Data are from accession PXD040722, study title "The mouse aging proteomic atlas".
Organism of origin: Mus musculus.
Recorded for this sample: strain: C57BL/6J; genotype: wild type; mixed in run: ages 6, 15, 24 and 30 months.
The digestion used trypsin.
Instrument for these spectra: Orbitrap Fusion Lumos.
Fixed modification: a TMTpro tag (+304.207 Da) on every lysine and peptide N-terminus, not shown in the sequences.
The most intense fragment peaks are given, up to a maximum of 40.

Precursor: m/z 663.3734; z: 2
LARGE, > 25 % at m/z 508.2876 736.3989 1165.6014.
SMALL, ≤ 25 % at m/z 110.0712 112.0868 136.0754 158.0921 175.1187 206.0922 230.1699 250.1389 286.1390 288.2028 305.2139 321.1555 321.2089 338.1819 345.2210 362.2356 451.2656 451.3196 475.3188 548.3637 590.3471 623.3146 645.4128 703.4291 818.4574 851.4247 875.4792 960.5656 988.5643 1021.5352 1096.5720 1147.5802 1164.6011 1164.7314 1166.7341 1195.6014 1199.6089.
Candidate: GLDIDGLYR
Est. probability: 0.99
Monoisotopic mass: 1324.7312 Da
Mass error: +0.8 ppm
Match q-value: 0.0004
From protein: Rho GTPase-activating protein 27 (Arhgap27, A2AB59)
Protein's organism: Mus musculus
Order not fixed by the main ion series: none
Peaks accounted for: Imm-R-17 (112.0868), Imm-Y (136.0754), y1-17 (158.0921), y1 (175.1187), int. IDG (286.1390), intact tag (305.2139), y2-17 (321.1555), y2 (338.1819), b1 (362.2356), y3 (451.2656), b2 (475.3188), y4 (508.2876), b3 (590.3471), y5 (623.3146), b4 (703.4291), y6 (736.3989), b5 (818.4574), y7 (851.4247), b6 (875.4792), a7 (960.5656), b7 (988.5643)